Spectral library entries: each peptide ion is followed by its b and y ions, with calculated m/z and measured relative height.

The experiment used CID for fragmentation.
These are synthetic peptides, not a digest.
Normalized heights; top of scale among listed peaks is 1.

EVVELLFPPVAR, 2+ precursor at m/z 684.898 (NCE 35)
229.118|0.020 = b2
246.156|0.030 = y2
328.187|0.020 = b3
442.277|0.050 = y4
457.229|0.040 = b4
521.308|0.020 = y9²⁺
539.330|1.000 = y5
570.313|0.170 = b5
799.482|0.220 = y7
830.466|0.520 = b7
912.567|0.060 = y8
927.519|0.010 = b8
1041.609|0.030 = y9
1123.640|0.040 = b10

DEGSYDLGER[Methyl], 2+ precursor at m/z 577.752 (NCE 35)
189.135|0.050 = y1
245.077|0.360 = b2
302.098|0.140 = b3
318.177|0.050 = y2
375.199|0.450 = y3
383.690|0.020 = y6²⁺
389.130|0.280 = b4
427.206|0.010 = y7²⁺
455.717|0.120 = y8²⁺
488.283|0.230 = y4
520.238|0.040 = y9²⁺
552.194|0.100 = b5
603.310|0.530 = y5
667.221|0.090 = b6
766.373|0.750 = y6
780.305|0.210 = b7
837.326|0.040 = b8
853.405|0.210 = y7
910.427|1.000 = y8
966.369|0.060 = b9

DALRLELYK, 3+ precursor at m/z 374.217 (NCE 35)
187.071|0.100 = b2
228.632|0.010 = b4²⁺
310.176|0.030 = y2
333.197|0.010 = y5²⁺
349.695|0.020 = b6²⁺
411.248|0.090 = y6²⁺
423.260|0.060 = y3
467.790|1.000 = y7²⁺
503.308|0.030 = y8²⁺
552.303|0.020 = y4

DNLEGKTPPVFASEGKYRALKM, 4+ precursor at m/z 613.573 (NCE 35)
230.077|0.140 = b2
231.641|0.020 = y4²⁺
278.153|0.010 = y2
343.161|0.070 = b3
365.871|0.010 = y9³⁺
379.688|0.010 = b7²⁺
391.237|0.020 = y3
394.882|0.020 = y10³⁺
418.561|0.020 = y11³⁺
428.214|0.060 = b8²⁺
455.271|0.050 = y7²⁺
462.274|0.020 = y4
467.583|0.190 = y12³⁺
472.204|0.050 = b4
476.740|0.070 = b9²⁺
483.781|0.100 = y8²⁺
500.606|0.010 = y13³⁺
526.275|0.050 = b10²⁺
529.225|0.030 = b5
532.957|0.060 = y14³⁺
548.303|0.060 = y9²⁺
565.308|1.000 = y15³⁺
591.819|0.170 = y10²⁺
598.991|0.130 = y16³⁺
599.809|0.070 = b11²⁺
618.376|0.030 = y5
627.337|0.240 = y11²⁺
635.327|0.040 = b12²⁺
641.689|0.040 = y17³⁺
657.320|0.050 = b6
660.696|0.150 = y18³⁺
700.871|0.950 = y12²⁺
703.710|0.820 = y19³⁺
725.380|0.030 = b20³⁺
741.405|0.270 = y20³⁺
743.365|0.020 = b14²⁺
750.406|0.220 = y13²⁺
758.368|0.200 = b7
768.078|0.250 = b21³⁺
779.419|0.020 = y21³⁺
781.439|0.040 = y6
798.932|0.700 = y14²⁺
847.458|0.290 = y15²⁺
855.421|0.020 = b8
897.982|0.190 = y16²⁺
966.555|0.010 = y8
1051.542|0.060 = b10

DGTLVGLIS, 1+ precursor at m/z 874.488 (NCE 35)
486.256|0.060 = b5
488.308|0.020 = y5
543.277|0.020 = b6
601.392|0.020 = y6
656.361|0.350 = b7
769.445|1.000 = b8

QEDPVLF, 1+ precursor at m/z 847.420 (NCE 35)
279.170|0.020 = y2
373.135|0.030 = b3
475.292|0.220 = y4
569.257|0.170 = b5
590.318|0.080 = y5
682.341|1.000 = b6

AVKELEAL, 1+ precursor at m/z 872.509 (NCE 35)
299.208|0.020 = b3
428.250|0.140 = b4
541.334|0.240 = b5
574.308|0.040 = y5
670.377|0.720 = b6
702.403|0.280 = y6
741.414|1.000 = b7
801.472|0.040 = y7

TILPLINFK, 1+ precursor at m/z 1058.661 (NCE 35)
408.224|0.130 = y3
425.276|0.030 = b4
521.308|0.140 = y4
538.360|0.060 = b5
634.392|0.040 = y5
651.444|0.070 = b6
731.445|1.000 = y6
765.487|0.010 = b7
844.529|0.300 = y7
912.555|0.100 = b8

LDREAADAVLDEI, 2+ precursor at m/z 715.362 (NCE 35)
229.118|0.030 = b2
261.145|0.040 = y2
376.171|0.120 = y3
385.219|0.020 = b3
386.185|0.010 = b7²⁺
471.238|0.200 = b9²⁺
489.255|0.280 = y4
514.262|0.070 = b4
527.780|0.090 = b10²⁺
585.299|0.360 = b5
588.324|0.130 = y5
601.307|0.050 = y11²⁺
649.815|1.000 = b12²⁺
656.336|0.200 = b6
658.820|0.040 = y12²⁺
659.361|0.120 = y6
771.363|0.170 = b7
774.388|0.050 = y7
842.400|0.210 = b8
845.425|0.040 = y8
916.462|0.010 = y9
941.469|0.990 = b9
1054.553|0.650 = b10
1169.580|0.300 = b11
1201.606|0.010 = y11
1298.622|0.040 = b12

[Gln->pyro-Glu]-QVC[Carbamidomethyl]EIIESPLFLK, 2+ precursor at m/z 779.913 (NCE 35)
260.197|0.060 = y2
371.138|0.070 = b3
407.265|0.150 = y3
500.181|0.410 = b4
520.349|0.010 = y4
594.847|0.020 = y10²⁺
613.265|0.780 = b5
617.402|0.500 = y5
674.863|0.080 = y11²⁺
704.434|1.000 = y6
724.397|0.010 = y12²⁺
726.349|0.780 = b6
833.477|0.840 = y7
855.392|0.450 = b7
942.424|0.350 = b8
946.561|0.720 = y8
1039.476|0.010 = b9
1059.645|0.110 = y9
1152.561|0.090 = b10
1188.688|0.020 = y10
1299.629|0.140 = b11
1412.713|0.130 = b12

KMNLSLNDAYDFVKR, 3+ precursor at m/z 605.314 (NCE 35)
175.119|0.040 = y1
244.138|0.020 = b4²⁺
260.143|0.030 = b2
275.179|0.110 = y4²⁺
287.655|0.030 = b5²⁺
303.214|0.040 = y2
332.692|0.040 = y5²⁺
344.197|0.010 = b6²⁺
374.186|0.020 = b3
401.218|0.050 = b7²⁺
402.282|0.080 = y3
414.224|0.140 = y6²⁺
449.743|0.300 = y7²⁺
458.731|0.100 = b8²⁺
487.270|0.090 = b4
494.250|0.020 = b9²⁺
507.256|0.110 = y8²⁺
549.351|0.440 = y4
564.278|0.110 = y9²⁺
574.302|0.130 = b5
575.782|0.030 = b10²⁺
620.820|0.070 = y10²⁺
633.295|0.080 = b11²⁺
664.378|0.640 = y5
687.386|0.080 = b6
706.829|0.040 = b12²⁺
720.878|0.230 = y12²⁺
756.364|0.030 = b13²⁺
777.899|0.480 = y13²⁺
801.429|0.050 = b7
820.411|0.070 = b14²⁺
827.441|0.330 = y6
843.419|1.000 = y14²⁺
898.478|0.080 = y7
916.456|0.200 = b8
987.493|0.170 = b9
1013.505|0.050 = y8
1127.548|0.030 = y9
1150.556|0.020 = b10
1265.583|0.020 = b11

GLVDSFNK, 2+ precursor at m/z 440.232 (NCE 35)
147.113|0.010 = y1
171.113|0.270 = b2
261.156|0.020 = y2
270.181|0.210 = b3
355.179|0.250 = y6²⁺
385.208|0.070 = b4
408.224|0.040 = y3
472.240|0.030 = b5
495.256|0.090 = y4
610.283|0.630 = y5
619.309|0.020 = b6
709.352|1.000 = y6
733.352|0.030 = b7

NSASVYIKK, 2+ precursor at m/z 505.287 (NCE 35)
147.113|0.030 = y1
202.082|0.400 = b2
273.119|0.200 = b3
275.208|0.130 = y2
276.181|0.020 = y4²⁺
360.151|0.070 = b4
369.231|0.050 = y6²⁺
388.292|0.100 = y3
404.750|0.260 = y7²⁺
448.266|0.700 = y8²⁺
459.220|0.020 = b5
551.355|0.380 = y4
622.283|0.050 = b6
650.424|0.270 = y5
735.367|0.070 = b7
737.456|1.000 = y6
808.493|0.840 = y7
863.462|0.030 = b8
895.525|0.080 = y8